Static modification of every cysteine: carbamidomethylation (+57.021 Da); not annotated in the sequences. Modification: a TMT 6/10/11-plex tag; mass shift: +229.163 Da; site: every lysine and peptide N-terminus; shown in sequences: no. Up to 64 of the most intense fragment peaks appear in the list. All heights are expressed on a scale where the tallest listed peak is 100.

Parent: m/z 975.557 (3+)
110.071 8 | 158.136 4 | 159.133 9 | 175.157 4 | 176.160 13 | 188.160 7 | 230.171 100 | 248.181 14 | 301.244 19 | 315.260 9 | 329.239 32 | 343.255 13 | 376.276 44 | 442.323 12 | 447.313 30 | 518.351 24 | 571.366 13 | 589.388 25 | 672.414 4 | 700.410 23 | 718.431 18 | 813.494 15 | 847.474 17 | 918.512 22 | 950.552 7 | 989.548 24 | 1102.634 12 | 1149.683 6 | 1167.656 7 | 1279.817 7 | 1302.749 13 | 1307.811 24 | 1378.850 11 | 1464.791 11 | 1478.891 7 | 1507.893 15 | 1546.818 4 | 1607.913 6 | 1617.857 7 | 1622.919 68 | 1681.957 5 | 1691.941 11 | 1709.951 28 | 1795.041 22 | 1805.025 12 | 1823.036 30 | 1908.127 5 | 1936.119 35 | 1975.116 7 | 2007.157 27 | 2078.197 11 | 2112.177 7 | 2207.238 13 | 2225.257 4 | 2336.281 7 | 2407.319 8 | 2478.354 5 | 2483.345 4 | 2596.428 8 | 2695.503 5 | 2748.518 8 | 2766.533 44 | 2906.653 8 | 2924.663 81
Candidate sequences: {"VLEELHKAEDSLLAAEEAAAK": "99%"}
Calculated mass: 2923.6475 Da
Protein's organism: Homo sapiens
Measured neutral mass: 2923.649 Da
Ions assigned:
376.276: y1
447.313: y2
518.351: y3
589.388: y4
718.431: y5
847.474: y6
918.512: y7
989.548: y8
1102.634: y9
1302.749: y11
1546.818: y13
1617.857: y14
1975.116: y15
2112.177: y16
2225.257: y17
2483.345: y19
2596.428: y20
329.239: b1
442.323: b2
571.366: b3
700.410: b4
813.494: b5
950.552: b6
1307.811: b7
1378.850: b8
1507.893: b9
1622.919: b10
1709.951: b11
1823.036: b12
1936.119: b13
2007.157: b14
2078.197: b15
2207.238: b16
2336.281: b17
2407.319: b18
2478.354: b19
1691.941: b11-H2O
1805.025: b12-H2O
301.244: a1
672.414: a4
1279.817: a7
1681.957: a11
1795.041: a12
1908.127: a13
2924.663: precursor
110.071: Imm-H
230.171: intact tag

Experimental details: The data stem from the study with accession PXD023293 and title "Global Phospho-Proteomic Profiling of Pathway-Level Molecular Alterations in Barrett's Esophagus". Species sampled: Homo sapiens. The digesting enzyme was trypsin. The instrument used was Q Exactive HF-X. Peaks come from MaxQuant's processed lists, in which most multiply charged fragments are given as 1+.